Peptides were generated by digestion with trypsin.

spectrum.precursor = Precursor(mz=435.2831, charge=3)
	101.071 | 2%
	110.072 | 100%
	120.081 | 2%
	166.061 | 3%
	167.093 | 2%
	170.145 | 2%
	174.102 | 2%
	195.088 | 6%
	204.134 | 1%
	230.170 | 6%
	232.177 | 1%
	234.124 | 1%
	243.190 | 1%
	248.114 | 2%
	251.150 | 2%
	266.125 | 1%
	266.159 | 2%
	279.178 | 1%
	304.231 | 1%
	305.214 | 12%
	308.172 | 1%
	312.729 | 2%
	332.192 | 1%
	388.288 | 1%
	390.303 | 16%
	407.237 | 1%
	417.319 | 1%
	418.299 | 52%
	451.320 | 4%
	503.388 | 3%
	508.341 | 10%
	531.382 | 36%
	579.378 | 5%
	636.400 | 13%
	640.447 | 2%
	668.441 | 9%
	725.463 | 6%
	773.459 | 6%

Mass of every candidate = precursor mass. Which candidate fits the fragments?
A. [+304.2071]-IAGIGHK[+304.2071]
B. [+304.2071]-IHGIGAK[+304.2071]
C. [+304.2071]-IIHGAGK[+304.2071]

C

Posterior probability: 99%
Explained peaks: 110.072 (Imm-H) | 167.093 (int. HG-CO) | 195.088 (int. HG) | 251.150 (int. IH) | 266.125 (int. HGA) | 305.214 (tag ion) | 308.172 (int. IHG) | 390.303 (a1) | 418.299 (b1) | 451.320 (y1) | 503.388 (a2) | 508.341 (y2) | 531.382 (b2) | 579.378 (y3) | 636.400 (y4) | 640.447 (a3) | 668.441 (b3) | 725.463 (b4) | 773.459 (y5)